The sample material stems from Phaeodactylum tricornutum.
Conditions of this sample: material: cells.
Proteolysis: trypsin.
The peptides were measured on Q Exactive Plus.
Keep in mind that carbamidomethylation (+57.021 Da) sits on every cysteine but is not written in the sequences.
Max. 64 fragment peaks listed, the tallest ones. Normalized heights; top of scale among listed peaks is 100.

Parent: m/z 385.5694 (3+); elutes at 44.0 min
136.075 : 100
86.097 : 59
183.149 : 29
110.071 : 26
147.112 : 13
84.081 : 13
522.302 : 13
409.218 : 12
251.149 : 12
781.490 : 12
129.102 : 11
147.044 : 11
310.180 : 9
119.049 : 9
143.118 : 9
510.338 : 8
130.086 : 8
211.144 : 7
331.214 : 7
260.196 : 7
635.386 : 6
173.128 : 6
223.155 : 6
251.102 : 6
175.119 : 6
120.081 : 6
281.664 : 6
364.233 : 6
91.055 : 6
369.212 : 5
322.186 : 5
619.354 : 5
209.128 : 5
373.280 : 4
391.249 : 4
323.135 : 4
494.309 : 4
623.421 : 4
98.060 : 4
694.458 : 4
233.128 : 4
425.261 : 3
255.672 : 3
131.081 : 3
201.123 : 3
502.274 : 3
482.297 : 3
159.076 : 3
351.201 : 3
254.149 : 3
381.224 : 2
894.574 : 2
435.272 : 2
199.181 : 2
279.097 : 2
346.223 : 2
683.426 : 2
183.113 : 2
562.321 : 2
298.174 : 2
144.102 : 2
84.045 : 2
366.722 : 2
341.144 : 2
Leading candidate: YPLSAIHILK, probability 99%
Molecular formula: C56H91N13O13
Calculated monoisotopic mass: 1153.6859 Da
Precursor error: +0.4 ppm
Intensity explained: 75%
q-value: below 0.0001
Protein: T-complex protein 1 subunit alpha (PTTT1_LOCUS53439, A0A8J9X7J5)
Residues: 186-195
Order not fixed by the main ion series: none
Peak assignments:
84.081 imm. K-NH3
86.097 imm. L/I
110.071 imm. H
129.102 y1-H2O
130.086 y1-NH3
131.081 internal SA-CO
136.075 imm. Y
147.112 y1
159.076 internal SA
173.128 internal LS-CO
183.113 internal LS-H2O
183.149 internal PL-CO
201.123 internal LS
211.144 internal PL
223.155 internal IH-CO
233.128 a2
251.149 internal IH
255.672 y4++
260.196 y2
298.174 internal PLS
322.186 internal AIH
331.214 y9+++
364.233 internal IHI
369.212 internal PLSA
373.280 y3
391.249 y7++
409.218 internal SAIH
435.272 internal AIHI
482.297 internal PLSAI
510.338 y4
619.354 internal PLSAIH
623.421 y5
694.458 y6
781.490 y7
894.574 y8